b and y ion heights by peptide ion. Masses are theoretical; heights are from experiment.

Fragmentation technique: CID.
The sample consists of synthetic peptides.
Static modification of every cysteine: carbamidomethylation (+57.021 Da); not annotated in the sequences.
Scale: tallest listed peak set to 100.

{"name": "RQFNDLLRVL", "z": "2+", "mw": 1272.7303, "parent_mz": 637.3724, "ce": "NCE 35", "peakList": [[231.170, 1, "y2"], [285.167, 1, "b2"], [387.271, 3, "y3"], [432.235, 1, "b3"], [444.240, 2, "b7++"], [500.355, 8, "y4"], [522.291, 61, "b8++"], [546.278, 6, "b4"], [559.322, 3, "y9++"], [571.825, 29, "b9++"], [613.440, 100, "y5"], [661.305, 82, "b5"], [728.466, 3, "y6"], [774.389, 16, "b6"], [842.509, 3, "y7"], [887.473, 12, "b7"], [989.578, 7, "y8"], [1117.636, 8, "y9"]]}

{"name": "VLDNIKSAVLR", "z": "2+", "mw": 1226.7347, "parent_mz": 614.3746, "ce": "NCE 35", "peakList": [[175.119, 4, "y1"], [213.160, 12, "b2"], [288.203, 26, "y2"], [328.187, 37, "b3"], [337.221, 1, "y6++"], [342.208, 5, "b6++"], [387.271, 25, "y3"], [393.763, 19, "y7++"], [421.243, 3, "b8++"], [442.230, 6, "b4"], [450.785, 44, "y8++"], [458.309, 25, "y4"], [470.777, 5, "b9++"], [508.298, 100, "y9++"], [527.319, 6, "b10++"], [545.341, 83, "y5"], [555.314, 8, "b5"], [564.840, 42, "y10++"], [673.436, 4, "y6"], [683.409, 30, "b6"], [770.441, 16, "b7"], [786.520, 5, "y7"], [841.478, 15, "b8"], [900.562, 18, "y8"], [940.546, 26, "b9"], [1015.589, 54, "y9"], [1053.630, 24, "b10"]]}

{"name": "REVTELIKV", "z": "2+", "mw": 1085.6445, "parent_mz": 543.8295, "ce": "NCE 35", "peakList": [[246.181, 22, "y2"], [359.265, 3, "y3"], [364.701, 2, "b6++"], [472.349, 5, "y4"], [485.290, 2, "b8++"], [486.267, 4, "b4"], [615.310, 12, "b5"], [728.394, 29, "b6"], [841.478, 100, "b7"], [969.573, 3, "b8"]]}

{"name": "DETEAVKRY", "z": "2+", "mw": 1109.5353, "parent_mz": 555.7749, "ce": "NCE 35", "peakList": [[182.081, 2, "y1"], [245.077, 20, "b2"], [318.695, 8, "y5++"], [338.182, 23, "y2"], [346.124, 10, "b3"], [383.216, 8, "y6++"], [433.740, 100, "y7++"], [465.238, 24, "b8++"], [466.277, 62, "y3"], [475.167, 19, "b4"], [498.261, 72, "y8++"], [546.204, 23, "b5"], [565.346, 34, "y4"], [636.383, 69, "y5"], [645.273, 5, "b6"], [765.425, 31, "y6"], [866.473, 24, "y7"]]}

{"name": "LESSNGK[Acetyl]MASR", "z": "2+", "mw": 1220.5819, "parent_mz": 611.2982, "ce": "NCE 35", "peakList": [[175.119, 2, "y1"], [243.134, 28, "b2"], [262.151, 21, "y2"], [330.166, 10, "b3"], [333.188, 24, "y3"], [346.181, 3, "y6++"], [403.203, 4, "y7++"], [417.198, 3, "b4"], [445.208, 8, "b8++"], [446.719, 7, "y8++"], [464.229, 46, "y4"], [490.235, 62, "y9++"], [524.242, 4, "b10++"], [531.241, 8, "b5"], [554.756, 8, "y10++"], [588.262, 9, "b6"], [634.334, 10, "y5"], [691.356, 36, "y6"], [758.368, 9, "b7"], [805.398, 24, "y7"], [889.408, 8, "b8"], [892.431, 24, "y8"], [960.445, 12, "b9"], [979.463, 100, "y9"], [1047.478, 5, "b10"], [1108.505, 2, "y10"]]}

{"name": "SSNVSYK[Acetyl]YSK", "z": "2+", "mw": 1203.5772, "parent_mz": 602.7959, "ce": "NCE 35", "peakList": [[175.071, 2, "b2"], [234.145, 4, "y2"], [289.114, 12, "b3"], [388.183, 20, "b4"], [397.208, 11, "y3"], [458.742, 5, "y7++"], [475.215, 7, "b5"], [486.227, 2, "b8++"], [515.764, 11, "y8++"], [529.743, 5, "b9++"], [559.280, 6, "y9++"], [567.314, 15, "y4"], [638.278, 3, "b6"], [730.377, 20, "y5"], [808.384, 4, "b7"], [817.409, 100, "y6"], [916.477, 24, "y7"], [971.447, 3, "b8"], [1030.520, 6, "y8"], [1058.479, 7, "b9"]]}

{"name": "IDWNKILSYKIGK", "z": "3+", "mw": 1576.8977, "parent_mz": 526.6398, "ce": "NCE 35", "peakList": [[159.113, 2, "y3++"], [204.134, 3, "y2"], [223.160, 2, "y4++"], [229.118, 12, "b2"], [304.692, 2, "y5++"], [317.218, 3, "y3"], [329.171, 2, "b5++"], [348.208, 8, "y6++"], [385.713, 4, "b6++"], [404.750, 16, "y7++"], [415.198, 4, "b3"], [442.255, 6, "b7++"], [445.313, 9, "y4"], [461.292, 9, "y8++"], [485.771, 2, "b8++"], [567.303, 2, "b9++"], [582.361, 19, "y10++"], [608.377, 10, "y5"], [631.351, 2, "b10++"], [657.336, 9, "b5"], [675.401, 100, "y11++"], [687.893, 3, "b11++"], [695.409, 36, "y6"], [716.403, 5, "b12++"], [732.914, 71, "y12++"], [770.420, 13, "b6"], [808.493, 14, "y7"], [883.504, 4, "b7"], [921.577, 3, "y8"]]}

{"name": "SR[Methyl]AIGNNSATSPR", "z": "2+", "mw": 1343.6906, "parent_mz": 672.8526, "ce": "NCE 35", "peakList": [[258.156, 14, "b2"], [272.172, 23, "y2"], [309.664, 6, "y6++"], [329.193, 3, "b3"], [359.204, 19, "y3"], [364.196, 8, "b7++"], [407.712, 5, "b8++"], [423.707, 1, "y8++"], [442.277, 7, "b4"], [443.230, 4, "b9++"], [452.218, 5, "y9++"], [460.251, 14, "y4"], [493.754, 12, "b10++"], [499.299, 5, "b5"], [508.760, 8, "y10++"], [531.289, 32, "y5"], [537.270, 9, "b11++"], [544.278, 11, "y11++"], [585.797, 14, "b12++"], [613.342, 23, "b6"], [618.321, 29, "y6"], [629.337, 31, "y12++"], [727.385, 14, "b7"], [732.363, 23, "y7"], [814.417, 26, "b8"], [846.406, 26, "y8"], [885.454, 47, "b9"], [903.428, 95, "y9"], [986.501, 32, "b10"], [1016.512, 53, "y10"], [1073.533, 83, "b11"], [1087.549, 100, "y11"], [1170.586, 16, "b12"]]}

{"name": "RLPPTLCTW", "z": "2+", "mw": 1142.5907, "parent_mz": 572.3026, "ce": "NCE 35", "peakList": [[205.097, 44, "y1"], [270.192, 46, "b2"], [306.145, 40, "y2"], [339.719, 3, "b6++"], [367.245, 6, "b3"], [419.734, 5, "b7++"], [464.298, 2, "b4"], [466.175, 40, "y3"], [470.258, 67, "b8++"], [565.346, 11, "b5"], [579.260, 2, "y4"], [678.430, 54, "b6"], [680.307, 3, "y5"], [777.360, 8, "y6"], [838.460, 62, "b7"], [874.413, 63, "y7"], [939.508, 100, "b8"]]}

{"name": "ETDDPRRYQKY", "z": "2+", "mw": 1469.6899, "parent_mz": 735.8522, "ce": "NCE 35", "peakList": [[505.780, 100, "y7++"], [563.294, 5, "y8++"], [581.268, 2, "b9++"], [645.315, 16, "b10++"], [671.331, 5, "y10++"], [714.305, 1, "b6"]]}

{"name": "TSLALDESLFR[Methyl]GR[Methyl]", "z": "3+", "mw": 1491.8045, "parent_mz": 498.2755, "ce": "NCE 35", "peakList": [[189.087, 14, "b2"], [302.171, 5, "b3"], [338.716, 1, "y5++"], [373.208, 9, "b4"], [382.232, 3, "y6++"], [446.754, 10, "y7++"], [486.292, 10, "b5"], [504.267, 5, "y8++"], [560.809, 46, "y9++"], [596.328, 66, "y10++"], [652.846, 100, "b12++"], [696.386, 13, "y12++"]]}